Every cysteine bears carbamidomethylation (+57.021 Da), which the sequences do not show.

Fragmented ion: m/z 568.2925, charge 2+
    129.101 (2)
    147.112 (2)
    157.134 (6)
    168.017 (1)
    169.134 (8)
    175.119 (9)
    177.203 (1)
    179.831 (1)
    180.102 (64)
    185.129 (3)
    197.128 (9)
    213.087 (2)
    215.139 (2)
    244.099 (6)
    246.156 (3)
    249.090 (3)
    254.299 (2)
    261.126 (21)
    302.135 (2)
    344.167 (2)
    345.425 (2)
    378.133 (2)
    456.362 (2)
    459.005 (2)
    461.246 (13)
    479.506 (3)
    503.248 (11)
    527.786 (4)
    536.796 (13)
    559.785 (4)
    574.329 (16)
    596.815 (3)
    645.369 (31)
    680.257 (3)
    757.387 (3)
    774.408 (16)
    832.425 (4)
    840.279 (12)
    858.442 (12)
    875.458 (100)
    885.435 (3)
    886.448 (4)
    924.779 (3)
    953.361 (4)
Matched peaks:
mz,ion
175.119,y1 +R
246.156,y2 +A
461.246,y4 +NT
574.329,y5 +L
645.369,y6 +A
774.408,y7 +E
875.458,y8 +T
261.126,b2 +LM[Oxidation]
757.387,y7-NH3
197.128,b2-CH4SO
344.167,b3-H2O
157.134,int(AL-CO)
185.129,int(AL)
249.090,int(M[Oxidation]T)
302.135,int(TEA)
378.133,int(M[Oxidation]TE)
Possible identities:
- LM[Oxidation]TEALNTAR (near certain, 99%)
Formula: C46H82N14O17S
Theoretical neutral mass: 1134.5703 Da
Explained intensity: 57%
Bonds covered: 7 of 9
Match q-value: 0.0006
Stretches of unproven order: L1-M2, N7-T8

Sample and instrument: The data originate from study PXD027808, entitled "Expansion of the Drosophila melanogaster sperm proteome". The sample originates from Drosophila melanogaster. Recorded for this sample: strain: w1118; material: sperm from seminal vesicles; time: 7 days old; medium: cornmeal medium. Protein digestion was performed with trypsin. What were the spectra measured on? Q Exactive.